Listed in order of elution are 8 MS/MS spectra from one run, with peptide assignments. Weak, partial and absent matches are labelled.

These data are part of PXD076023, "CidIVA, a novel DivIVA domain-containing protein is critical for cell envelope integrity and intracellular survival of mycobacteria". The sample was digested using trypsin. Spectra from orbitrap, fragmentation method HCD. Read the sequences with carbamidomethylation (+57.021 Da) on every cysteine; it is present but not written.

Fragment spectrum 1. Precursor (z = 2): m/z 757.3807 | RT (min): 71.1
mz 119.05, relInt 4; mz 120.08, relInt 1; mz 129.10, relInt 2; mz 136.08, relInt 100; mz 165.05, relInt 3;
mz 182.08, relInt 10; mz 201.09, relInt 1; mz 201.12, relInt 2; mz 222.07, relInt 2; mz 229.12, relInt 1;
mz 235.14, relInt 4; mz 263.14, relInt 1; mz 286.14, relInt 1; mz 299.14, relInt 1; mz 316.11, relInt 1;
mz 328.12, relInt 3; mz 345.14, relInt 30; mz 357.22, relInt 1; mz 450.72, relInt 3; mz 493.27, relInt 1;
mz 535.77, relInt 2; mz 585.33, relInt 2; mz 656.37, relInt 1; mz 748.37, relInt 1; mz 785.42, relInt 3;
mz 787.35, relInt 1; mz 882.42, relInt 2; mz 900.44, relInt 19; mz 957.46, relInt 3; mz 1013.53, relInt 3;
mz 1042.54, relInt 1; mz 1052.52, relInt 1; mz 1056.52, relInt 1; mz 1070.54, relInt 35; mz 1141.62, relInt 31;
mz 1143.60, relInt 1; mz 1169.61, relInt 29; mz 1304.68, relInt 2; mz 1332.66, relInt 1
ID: ISRVEAEDLGVYY
Probability correct: 0.99
PTMs: none
Formula: C68H104N16O23
Backbone bonds with an ion: 10 of 12
Specificity: one end was not made by the enzyme
Fragment matches:
136.08 imm Y
182.08 y1
201.09 internal EA
201.12 b2
229.12 internal VE
235.14 internal VY-CO
263.14 internal VY
286.14 internal DLG
316.11 internal AED
345.14 y2
357.22 b3
450.72 b8^2
535.77 b10^2
585.33 b5
656.37 b6
748.37 precursor-H2O^2
785.42 b7
882.42 b8-H2O
900.44 b8
1013.53 b9
1052.52 b10-H2O
1070.54 b10
1141.62 a11
1169.61 b11
1304.68 a12
1332.66 b12

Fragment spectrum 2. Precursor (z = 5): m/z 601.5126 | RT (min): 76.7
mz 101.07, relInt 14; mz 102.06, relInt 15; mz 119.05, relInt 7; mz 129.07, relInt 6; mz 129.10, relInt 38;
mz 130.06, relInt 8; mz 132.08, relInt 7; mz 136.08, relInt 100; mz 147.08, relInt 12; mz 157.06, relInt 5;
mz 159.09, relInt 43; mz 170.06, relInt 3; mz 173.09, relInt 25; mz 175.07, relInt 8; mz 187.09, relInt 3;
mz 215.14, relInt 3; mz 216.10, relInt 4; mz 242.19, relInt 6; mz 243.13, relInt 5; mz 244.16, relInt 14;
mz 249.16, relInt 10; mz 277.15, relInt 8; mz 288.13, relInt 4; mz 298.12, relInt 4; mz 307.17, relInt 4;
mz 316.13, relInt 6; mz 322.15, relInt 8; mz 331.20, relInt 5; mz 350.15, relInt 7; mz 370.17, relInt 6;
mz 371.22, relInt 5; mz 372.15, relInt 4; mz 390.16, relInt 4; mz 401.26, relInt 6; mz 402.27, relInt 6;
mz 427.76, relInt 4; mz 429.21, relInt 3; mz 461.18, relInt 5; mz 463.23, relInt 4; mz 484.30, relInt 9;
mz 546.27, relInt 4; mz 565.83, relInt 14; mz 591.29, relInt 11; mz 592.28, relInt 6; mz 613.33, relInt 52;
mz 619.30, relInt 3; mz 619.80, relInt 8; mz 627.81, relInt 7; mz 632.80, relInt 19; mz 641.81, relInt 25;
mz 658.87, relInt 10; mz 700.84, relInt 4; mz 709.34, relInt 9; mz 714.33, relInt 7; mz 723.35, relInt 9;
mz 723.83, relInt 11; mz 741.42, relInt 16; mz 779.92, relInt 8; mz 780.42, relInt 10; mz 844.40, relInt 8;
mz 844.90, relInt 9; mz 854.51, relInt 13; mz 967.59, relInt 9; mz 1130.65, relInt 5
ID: SSQSIVYINGNTYLEWYLQKPGQSPK with an M+3 precursor
Probability correct: 0.55
Fragment matches:
101.07 imm Q
102.06 imm E
129.10 y1-H2O
136.08 imm Y
147.08 a2
157.06 b2-H2O
159.09 imm W
175.07 b2
244.16 y2
307.17 y6^2
331.20 y3
370.17 internal PGQS
371.22 y7^2
372.15 b4-H2O
390.16 b4
429.21 internal LEW
463.23 internal WYL
613.33 y6
741.42 y7

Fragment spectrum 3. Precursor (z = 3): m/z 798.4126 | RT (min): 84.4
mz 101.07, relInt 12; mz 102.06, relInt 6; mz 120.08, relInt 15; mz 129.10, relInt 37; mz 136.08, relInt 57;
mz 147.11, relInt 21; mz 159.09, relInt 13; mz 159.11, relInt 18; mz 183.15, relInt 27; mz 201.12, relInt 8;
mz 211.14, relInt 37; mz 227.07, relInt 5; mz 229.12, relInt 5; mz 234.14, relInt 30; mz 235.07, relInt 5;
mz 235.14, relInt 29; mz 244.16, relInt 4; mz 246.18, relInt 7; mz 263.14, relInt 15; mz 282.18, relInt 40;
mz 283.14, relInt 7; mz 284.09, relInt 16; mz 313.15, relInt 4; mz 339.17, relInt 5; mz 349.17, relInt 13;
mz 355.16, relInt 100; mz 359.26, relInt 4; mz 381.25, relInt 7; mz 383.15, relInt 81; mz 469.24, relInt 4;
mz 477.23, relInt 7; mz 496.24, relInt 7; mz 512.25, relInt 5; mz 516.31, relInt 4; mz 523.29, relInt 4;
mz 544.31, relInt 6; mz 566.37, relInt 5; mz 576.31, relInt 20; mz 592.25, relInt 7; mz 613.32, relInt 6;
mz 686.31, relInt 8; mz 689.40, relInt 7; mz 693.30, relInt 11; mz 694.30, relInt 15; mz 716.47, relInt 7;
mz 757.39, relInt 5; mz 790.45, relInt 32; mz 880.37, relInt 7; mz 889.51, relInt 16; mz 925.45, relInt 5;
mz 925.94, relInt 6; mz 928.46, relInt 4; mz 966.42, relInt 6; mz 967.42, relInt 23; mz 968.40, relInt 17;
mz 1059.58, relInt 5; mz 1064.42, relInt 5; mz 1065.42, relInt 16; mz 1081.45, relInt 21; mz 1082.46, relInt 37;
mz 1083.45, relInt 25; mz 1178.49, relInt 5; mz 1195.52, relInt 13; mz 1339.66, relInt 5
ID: VYPLAPGSAAQTNSM[Oxidation]VTLGCLVK
Probability correct: 0.90
PTMs: oxidation on M15
Formula: C104H173N27O33S2
Backbone bonds with an ion: 9 of 22
Specificity: one end was not made by the enzyme
Fragment matches:
101.07 imm Q
129.10 y1-H2O
136.08 imm Y
147.11 y1
235.14 a2
246.18 y2
263.14 b2
282.18 internal PLA
313.15 internal APGS
359.26 y3
512.25 internal PGSAAQ
516.31 a5
523.29 internal PLAPGS
544.31 b5
576.31 y5
689.40 y6
790.45 y7
889.51 y8
925.45 y18^2
1059.58 y10-CH4SO
1339.66 b14-H2O

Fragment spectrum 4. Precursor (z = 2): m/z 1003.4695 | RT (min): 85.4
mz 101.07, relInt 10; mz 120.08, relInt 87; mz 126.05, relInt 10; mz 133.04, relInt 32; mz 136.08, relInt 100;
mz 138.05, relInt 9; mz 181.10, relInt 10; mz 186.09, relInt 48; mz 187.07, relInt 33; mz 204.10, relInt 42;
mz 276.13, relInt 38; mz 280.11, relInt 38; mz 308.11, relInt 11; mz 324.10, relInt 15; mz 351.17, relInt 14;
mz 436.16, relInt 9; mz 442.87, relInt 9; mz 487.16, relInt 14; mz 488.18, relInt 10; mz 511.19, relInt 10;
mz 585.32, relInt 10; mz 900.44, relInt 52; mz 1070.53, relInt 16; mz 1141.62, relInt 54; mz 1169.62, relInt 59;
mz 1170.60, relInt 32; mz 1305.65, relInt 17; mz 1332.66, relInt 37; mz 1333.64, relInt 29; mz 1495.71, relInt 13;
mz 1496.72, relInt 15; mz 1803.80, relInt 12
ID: ISRVEAEDLGVYYCFQG
Probability correct: 0.90
PTMs: only the fixed ones
Formula: C89H132N22O29S
Backbone bonds with an ion: 7 of 16
Specificity: one end was not made by the enzyme
Fragment matches:
101.07 imm Q
120.08 imm F
133.04 imm C(cam)
136.08 imm Y
186.09 y2-H2O
187.07 y2-NH3
204.10 y2
276.13 internal FQ
280.11 internal CF-CO
308.11 internal CF
324.10 internal YC
351.17 y3
487.16 internal YYC
511.19 y4
585.32 b11^2
900.44 b8
1070.53 b10
1141.62 a11
1169.62 b11
1332.66 b12

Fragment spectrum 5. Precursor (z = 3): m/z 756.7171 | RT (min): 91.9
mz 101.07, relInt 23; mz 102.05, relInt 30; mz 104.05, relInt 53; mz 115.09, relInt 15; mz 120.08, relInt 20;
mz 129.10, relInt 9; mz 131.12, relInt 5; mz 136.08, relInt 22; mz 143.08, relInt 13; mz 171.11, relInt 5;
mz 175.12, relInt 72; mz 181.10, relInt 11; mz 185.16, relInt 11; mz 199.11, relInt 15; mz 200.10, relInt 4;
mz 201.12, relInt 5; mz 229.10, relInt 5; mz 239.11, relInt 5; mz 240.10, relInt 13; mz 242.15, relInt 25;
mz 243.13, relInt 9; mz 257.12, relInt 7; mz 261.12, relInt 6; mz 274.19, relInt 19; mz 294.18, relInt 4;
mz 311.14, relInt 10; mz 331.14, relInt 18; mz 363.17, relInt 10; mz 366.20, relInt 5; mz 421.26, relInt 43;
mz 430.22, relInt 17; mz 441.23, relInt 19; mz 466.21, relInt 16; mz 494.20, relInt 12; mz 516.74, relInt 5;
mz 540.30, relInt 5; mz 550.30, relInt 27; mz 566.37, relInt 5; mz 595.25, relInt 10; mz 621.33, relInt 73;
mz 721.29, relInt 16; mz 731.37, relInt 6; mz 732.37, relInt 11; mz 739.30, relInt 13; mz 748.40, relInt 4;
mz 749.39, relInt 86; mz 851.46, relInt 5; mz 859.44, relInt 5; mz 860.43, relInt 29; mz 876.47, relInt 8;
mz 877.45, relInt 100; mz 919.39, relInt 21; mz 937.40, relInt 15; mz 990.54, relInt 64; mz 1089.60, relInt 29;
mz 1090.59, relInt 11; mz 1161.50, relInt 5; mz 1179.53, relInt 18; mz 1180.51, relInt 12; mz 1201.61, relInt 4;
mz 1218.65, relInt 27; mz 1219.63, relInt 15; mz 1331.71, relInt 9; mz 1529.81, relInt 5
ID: AAMGYTGSPTIEVLQQAQ[Deamidated]FVR
Probability correct: 0.99
PTMs: deamidation on Q18
Formula: C100H158N26O32S
Backbone bonds with an ion: 16 of 20
Fragment matches:
101.07 imm Q
102.05 imm E
104.05 imm M
115.09 a2
120.08 imm F
136.08 imm Y
143.08 b2
171.11 internal PT-CO
175.12 y1
181.10 internal PT-H2O
199.11 internal PT
200.10 internal QA
242.15 internal LQ
243.13 internal IE
257.12 internal QQ
274.19 y2
331.14 b4
421.26 y3
441.23 internal PTIE
466.21 a5
494.20 b5
550.30 y4
595.25 b6
621.33 y5
721.29 b8-H2O
732.37 y6-NH3
739.30 b8
749.39 y6
860.43 y7-NH3
877.45 y7
919.39 b10-H2O
937.40 b10
990.54 y8
1089.60 y9
1179.53 b12
1201.61 y10-NH3
1218.65 y10
1529.81 y13

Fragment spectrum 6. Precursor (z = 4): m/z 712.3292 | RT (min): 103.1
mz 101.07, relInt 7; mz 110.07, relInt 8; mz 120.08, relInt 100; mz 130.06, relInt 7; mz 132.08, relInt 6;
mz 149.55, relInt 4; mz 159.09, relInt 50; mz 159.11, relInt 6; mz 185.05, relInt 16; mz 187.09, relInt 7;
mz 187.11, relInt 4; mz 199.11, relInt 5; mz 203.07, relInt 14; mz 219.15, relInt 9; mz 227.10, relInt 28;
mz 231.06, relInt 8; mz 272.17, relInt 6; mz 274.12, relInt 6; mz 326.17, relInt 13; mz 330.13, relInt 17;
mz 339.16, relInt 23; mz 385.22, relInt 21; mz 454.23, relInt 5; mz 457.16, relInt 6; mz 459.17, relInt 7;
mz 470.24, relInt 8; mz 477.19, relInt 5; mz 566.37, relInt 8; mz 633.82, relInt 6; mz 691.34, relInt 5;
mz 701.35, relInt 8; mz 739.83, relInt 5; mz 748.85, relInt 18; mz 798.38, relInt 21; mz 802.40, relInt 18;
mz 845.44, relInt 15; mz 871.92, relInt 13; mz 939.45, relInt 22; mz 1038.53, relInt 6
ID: DDPEVQFSWFVDDVEVHTAQ[Deamidated]TQPR
Probability correct: 0.50
Runners-up: DDPEVQFSWFVDDVEVHTAQTQ[Deamidated]PR (confidence 0.45)
These differ only in where the modification sits.
Fragment matches (top candidate):
101.07 imm Q
110.07 imm H
120.08 imm F
159.09 imm W
199.11 internal PE-CO
203.07 a2
227.10 internal PE
231.06 b2
272.17 y2
274.12 internal SW
326.17 internal PEV
330.13 internal VDD
454.23 internal PEVQ
457.16 b4
459.17 internal DDVE
470.24 y8^2
477.19 internal FVDD
633.82 y11^2
691.34 y12^2
701.35 y6
739.83 y13-H2O^2
748.85 y13^2
798.38 y14^2
802.40 y7
871.92 y15^2
939.45 y8
1038.53 y9

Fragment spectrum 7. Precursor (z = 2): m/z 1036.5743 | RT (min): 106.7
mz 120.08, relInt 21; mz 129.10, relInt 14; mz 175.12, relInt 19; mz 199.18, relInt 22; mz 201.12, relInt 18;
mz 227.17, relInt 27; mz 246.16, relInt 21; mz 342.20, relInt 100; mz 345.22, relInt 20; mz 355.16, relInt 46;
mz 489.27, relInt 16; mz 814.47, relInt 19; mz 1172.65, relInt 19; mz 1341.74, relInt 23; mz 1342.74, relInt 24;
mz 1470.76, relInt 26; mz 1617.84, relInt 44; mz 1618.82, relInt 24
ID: ILDIFEGTQQIQ[Deamidated]QLVVAR
Probability correct: 0.45
Runners-up: ILDIFEGTQQIQQ[Deamidated]LVVAR (confidence 0.40)
These differ only in where the modification sits.
Fragment matches (top candidate):
120.08 imm F
175.12 y1
199.18 a2
227.17 b2
246.16 y2
342.20 b3
345.22 y3
489.27 internal LDIF
814.47 y7
1341.74 y12
1342.74 y12+i
1617.84 y14

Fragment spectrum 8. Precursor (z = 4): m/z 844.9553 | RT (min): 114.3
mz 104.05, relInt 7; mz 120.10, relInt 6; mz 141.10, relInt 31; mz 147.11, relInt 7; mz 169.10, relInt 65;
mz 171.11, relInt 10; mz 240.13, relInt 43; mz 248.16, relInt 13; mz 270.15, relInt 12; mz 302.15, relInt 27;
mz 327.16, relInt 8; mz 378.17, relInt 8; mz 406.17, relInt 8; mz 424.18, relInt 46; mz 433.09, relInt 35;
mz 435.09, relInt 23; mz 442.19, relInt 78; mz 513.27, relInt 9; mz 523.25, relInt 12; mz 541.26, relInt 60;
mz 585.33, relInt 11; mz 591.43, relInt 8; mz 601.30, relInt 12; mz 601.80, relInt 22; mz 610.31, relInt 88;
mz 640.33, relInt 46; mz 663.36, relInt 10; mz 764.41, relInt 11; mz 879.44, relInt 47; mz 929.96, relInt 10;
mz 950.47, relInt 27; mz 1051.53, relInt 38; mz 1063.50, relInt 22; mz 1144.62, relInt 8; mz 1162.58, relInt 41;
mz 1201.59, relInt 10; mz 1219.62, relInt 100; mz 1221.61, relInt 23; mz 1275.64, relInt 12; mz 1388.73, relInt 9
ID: VAMLGLTFDDVLLLP[Oxidation]AASDVVPATADTSSQLTK with an M+1 precursor
Probability correct: 0.90
PTMs: oxidation on P15
Formula: C149H247N35O51S
Backbone bonds with an ion: 15 of 32
Fragment matches:
104.05 imm M
141.10 internal PA-CO
147.11 y1
169.10 internal PA
171.11 b2
248.16 y2
270.15 internal PAT
302.15 b3
585.33 b6
601.30 y12-H2O^2
601.80 y12-NH3^2
610.31 y12^2
663.36 y6
764.41 y7
879.44 y8
950.47 y9
1051.53 y10
1063.50 b10
1162.58 b11
1201.59 y12-H2O
1219.62 y12
1275.64 b12
1388.73 b13